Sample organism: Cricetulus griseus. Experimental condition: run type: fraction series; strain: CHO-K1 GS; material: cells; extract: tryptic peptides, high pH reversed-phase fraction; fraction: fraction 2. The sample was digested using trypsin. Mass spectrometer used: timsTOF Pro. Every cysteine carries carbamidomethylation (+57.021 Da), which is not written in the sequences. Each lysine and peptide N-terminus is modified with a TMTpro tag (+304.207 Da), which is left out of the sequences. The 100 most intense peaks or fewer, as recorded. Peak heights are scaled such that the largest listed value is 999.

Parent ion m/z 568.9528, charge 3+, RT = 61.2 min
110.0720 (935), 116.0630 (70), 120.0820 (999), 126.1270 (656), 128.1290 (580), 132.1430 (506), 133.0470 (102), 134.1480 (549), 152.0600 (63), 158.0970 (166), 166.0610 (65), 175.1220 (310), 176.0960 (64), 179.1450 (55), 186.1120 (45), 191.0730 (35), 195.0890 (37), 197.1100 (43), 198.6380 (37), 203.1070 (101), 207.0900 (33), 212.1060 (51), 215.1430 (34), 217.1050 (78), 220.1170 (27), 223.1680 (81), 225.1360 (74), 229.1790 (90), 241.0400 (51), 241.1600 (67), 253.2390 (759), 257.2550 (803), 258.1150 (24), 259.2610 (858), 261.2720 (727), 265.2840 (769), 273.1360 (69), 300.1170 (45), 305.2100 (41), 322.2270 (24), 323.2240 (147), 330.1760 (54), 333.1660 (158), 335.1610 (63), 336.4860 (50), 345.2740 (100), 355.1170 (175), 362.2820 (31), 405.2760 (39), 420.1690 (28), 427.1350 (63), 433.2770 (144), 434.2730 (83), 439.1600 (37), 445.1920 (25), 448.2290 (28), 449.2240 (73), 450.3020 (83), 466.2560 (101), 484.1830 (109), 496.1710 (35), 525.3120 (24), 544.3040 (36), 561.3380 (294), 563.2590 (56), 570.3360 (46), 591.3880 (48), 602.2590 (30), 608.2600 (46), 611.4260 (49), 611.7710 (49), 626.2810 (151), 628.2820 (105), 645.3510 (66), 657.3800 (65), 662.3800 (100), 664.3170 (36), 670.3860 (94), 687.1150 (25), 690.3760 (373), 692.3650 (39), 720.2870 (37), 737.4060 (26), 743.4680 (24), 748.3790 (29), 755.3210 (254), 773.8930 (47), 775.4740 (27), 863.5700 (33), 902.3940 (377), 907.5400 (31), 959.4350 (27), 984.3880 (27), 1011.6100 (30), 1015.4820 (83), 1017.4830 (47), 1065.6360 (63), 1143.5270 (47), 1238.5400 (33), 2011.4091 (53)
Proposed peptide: QQEIFECHGPR 99%
Chemical formula: C67[13C]7H114N20[15N]2O22S
Theoretical neutral mass: 1703.8374 Da
Error: -0.5 ppm
Intensity explained: 46%
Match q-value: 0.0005
From protein: Zinc finger protein 106 (Znf106, G3H0X4)
Protein positions: 1648-1658
Order taken from the database: H8-P10
Peak identities: {"175.12": "y1", "466.26": "y4", "626.28": "y5", "755.32": "y6", "902.39": "y7", "1015.48": "y8", "433.28": "b1", "561.34": "b2", "690.38": "b3", "449.22": "y4-NH3", "628.28": "y10-NH3^2", "544.30": "b2-NH3", "405.28": "a1", "662.38": "a3", "355.12": "CHG internal", "110.07": "imm H", "120.08": "imm F", "126.13": "tag reporter", "128.13": "tag reporter", "132.14": "tag reporter", "134.15": "tag reporter"}